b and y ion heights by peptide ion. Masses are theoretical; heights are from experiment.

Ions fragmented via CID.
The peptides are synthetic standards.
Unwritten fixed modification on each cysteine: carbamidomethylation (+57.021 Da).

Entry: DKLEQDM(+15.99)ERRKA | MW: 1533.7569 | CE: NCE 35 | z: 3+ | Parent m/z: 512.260
           Peak m/z  Relative intensity                 ion
===========================================================
            244.129                  50                  b2
            265.680                  30                y4^2
            357.213                  50                  b3
            403.719                 140                y6^2
            438.692                  30                b7^2
            461.232                 100                y7^2
            486.256                  60                  b4
            503.213                  80                b8^2
            525.261                  60                y8^2
            530.352                  20                  y4
            581.264                  60                b9^2
            589.783                 250                y9^2
            614.314                 300                  b5
            646.325                 999               y10^2
            659.395                  20                  y5
            723.362                  40               b11^2
            729.341                  30                  b6

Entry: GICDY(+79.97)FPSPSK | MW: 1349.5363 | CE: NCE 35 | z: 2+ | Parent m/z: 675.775
           Peak m/z  Relative intensity                 ion
===========================================================
            331.198                 110                  y3
            418.230                  10                  y4
            446.170                  20                  b4
            515.282                 120                  y5
            590.723                 999                y9^2
            647.265                  20               y10^2
            662.351                 100                  y6
            689.200                  40                  b5
            836.268                  90                  b6
            905.380                  90                  y7
            933.321                  10                  b7
           1020.353                 270                  b8
           1180.438                  40                  y9

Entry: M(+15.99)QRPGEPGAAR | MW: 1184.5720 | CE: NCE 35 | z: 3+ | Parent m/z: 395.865
           Peak m/z  Relative intensity                 ion
===========================================================
            175.119                  10                  y1
            216.605                  10                b3^2
            236.137                 939                y5^2
            246.156                  20                  y2
            276.101                  40                  b2
            293.642                  10                b5^2
            317.193                  40                  y3
            358.163                 629                b6^2
            374.215                 999                  y4
            377.696                  80                y8^2
            406.690                  40                b7^2
            432.202                  50                  b3
            435.200                  20                b8^2
            455.746                 180                y9^2
            471.267                 539                  y5
            519.776                  40               y10^2
            586.277                  10                  b5
            715.319                 270                  b6

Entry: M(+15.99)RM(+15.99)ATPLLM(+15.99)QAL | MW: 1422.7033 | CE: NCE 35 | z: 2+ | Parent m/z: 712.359
           Peak m/z  Relative intensity                 ion
===========================================================
            331.198                  30                  y3
            473.746                  10                b8^2
            478.233                  90                  y4
            522.216                  50                  b4
            547.264                  70                b9^2
            591.317                  80                  y5
            611.293                 230               b10^2
            623.264                 509                  b5
            638.841                  10               y11^2
            646.812                 999               b11^2
            704.401                  30                  y6
            801.454                 500                  y7
            833.401                 120                  b7
            902.502                  50                  y8
            946.485                 240                  b8
            973.539                  10                  y9
           1093.520                 130                  b9

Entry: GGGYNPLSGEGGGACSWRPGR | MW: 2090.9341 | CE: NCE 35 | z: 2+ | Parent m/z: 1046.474
           Peak m/z  Relative intensity                 ion
===========================================================
            329.193                 313                  y3
            335.135                  45                  b4
            449.178                  45                  b5
            485.294                  75                  y4
            546.231                  30                  b6
            552.262                  30               y10^2
            580.773                 373               y11^2
            645.294                  30               y12^2
            659.315                 134                  b7
            671.374                 119                  y5
            673.805                 119               y13^2
            717.321                 194               y14^2
            746.347                 164                  b8
            758.406                 104                  y6
            773.863                  15               y15^2
            803.368                 104                  b9
            822.389                 999               y16^2
            879.410                 268               y17^2
            882.381                 104               b18^2
            918.436                 149                  y7
            930.908                 104               b19^2
            932.411                 373                 b10
            959.418                  45               b20^2
            960.942                 104               y18^2
            989.432                 656                 b11
            989.473                 403                  y8
           1017.964                 134               y20^2
           1103.516                 104                 y10
           1160.538                 775                 y11
           1174.512                  45                 b14
           1289.580                  45                 y12
           1334.543                  60                 b15
           1346.602                 119                 y13
           1421.575                  45                 b16
           1433.634                  89                 y14
           1546.718                  15                 y15
           1607.654                  30                 b17
           1643.771                  45                 y16
           1763.755                 477                 b18
           1917.830                 119                 b20

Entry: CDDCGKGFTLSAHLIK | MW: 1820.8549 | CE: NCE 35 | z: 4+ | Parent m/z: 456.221
           Peak m/z  Relative intensity                 ion
===========================================================
            130.602                  15                y2^2
            147.113                  92                  y1
            170.785                  31                y4^3
            187.144                 108                y3^2
            223.475                  15                y6^3
            255.674                 169                y4^2
            260.197                  92                  y2
            261.169                  46                y7^3
            276.065                 184                  b2
            291.192                 108                y5^2
            294.852                  77                y8^3
            334.708                 507                y6^2
            343.875                  31                y9^3
            368.623                 138                b6^2
            373.281                 277                  y3
            391.092                 476                  b3
            397.134                 108                b7^2
            405.580                  92               y11^3
            424.587                 353               y12^3
            441.774                 461                y8^2
            470.668                  77                b8^2
            477.931                 983               y13^3
            483.868                 338               b13^3
            510.340                 461                  y4
            515.308                 169                y9^2
            516.273                 999               y14^3
            521.192                 707                b9^2
            543.819                 338               y10^2
            551.122                 123                  b4
            554.615                 830               y15^3
            559.257                 138               b15^3
            577.734                 369               b10^2
            581.377                 292                  y5
            608.144                 123                  b5
            621.250                  61               b11^2
            636.377                 123               y12^2
            668.409                 661                  y6
            716.392                  61               y13^2
            725.298                 215               b13^2
            736.239                  92                  b6
            781.493                 123                  y7
            882.541                  31                  y8
           1041.376                  15                  b9

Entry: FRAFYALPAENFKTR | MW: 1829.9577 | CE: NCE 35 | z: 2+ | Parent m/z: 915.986
           Peak m/z  Relative intensity                 ion
===========================================================
            276.167                  10                  y2
            304.177                  70                  b2
            375.214                  20                  b3
            404.262                  20                  y3
            481.756                  10                y8^2
            522.282                  50                  b4
            538.298                  10                y9^2
            551.330                  50                  y4
            573.817                  20               y10^2
            640.825                  20               b11^2
            655.349                  10               y11^2
            665.373                 410                  y5
            685.346                  60                  b5
            714.359                  20               b12^2
            728.883                  90               y12^2
            756.383                 140                  b6
            764.401                  10               y13^2
            778.406                  10               b13^2
            794.416                  30                  y6
            828.930                 110               b14^2
            842.452                 200               y14^2
            865.453                  50                  y7
            869.467                 480                  b7
            962.505                 999                  y8
            966.520                  20                  b8
           1037.557                  70                  b9
           1075.589                 240                  y9
           1146.627                 310                 y10
           1166.599                 390                 b10
           1280.642                 100                 b11
           1309.690                 170                 y11
           1427.711                  80                 b12
           1456.758                 110                 y12
           1527.795                 240                 y13
           1555.806                  40                 b13
           1656.853                  40                 b14